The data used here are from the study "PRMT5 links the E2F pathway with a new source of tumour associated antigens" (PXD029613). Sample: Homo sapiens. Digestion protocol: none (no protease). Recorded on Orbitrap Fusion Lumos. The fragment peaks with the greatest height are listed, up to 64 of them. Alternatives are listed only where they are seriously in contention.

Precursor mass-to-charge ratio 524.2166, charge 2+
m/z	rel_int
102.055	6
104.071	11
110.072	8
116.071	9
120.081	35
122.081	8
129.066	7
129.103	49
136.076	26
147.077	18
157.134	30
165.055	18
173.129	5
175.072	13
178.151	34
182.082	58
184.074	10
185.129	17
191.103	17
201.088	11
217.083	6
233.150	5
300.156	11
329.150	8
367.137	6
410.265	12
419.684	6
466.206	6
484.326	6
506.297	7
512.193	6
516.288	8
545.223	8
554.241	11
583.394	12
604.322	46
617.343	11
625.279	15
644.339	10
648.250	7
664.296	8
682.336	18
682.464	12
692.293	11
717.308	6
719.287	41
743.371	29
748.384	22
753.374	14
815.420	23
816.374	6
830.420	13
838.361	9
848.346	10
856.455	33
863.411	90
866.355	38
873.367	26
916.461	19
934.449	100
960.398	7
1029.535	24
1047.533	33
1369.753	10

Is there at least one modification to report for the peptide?
No, nothing to report.

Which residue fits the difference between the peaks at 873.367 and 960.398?
The two peaks differ by 87.031; this matches serine (S), residue mass 87.032.

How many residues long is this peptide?
The peptide has 9 residues.

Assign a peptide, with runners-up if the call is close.
SSDDKDAFY
Probability correct: 98%

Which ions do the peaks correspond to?
120.081 → imm. F
136.076 → imm. Y
147.077 → a2
175.072 → b2
182.082 → y1
329.150 → y2
648.250 → b6
719.287 → b7
838.361 → a8
848.346 → b8-H2O
866.355 → b8
873.367 → y7
960.398 → y8
Likely interfering peptide: IADMGHLKY/2 at m/z 524.27, with b2 185.129, b3 300.156, y5 617.343, b6 625.279, y6 748.384, y7 863.411, y8 934.449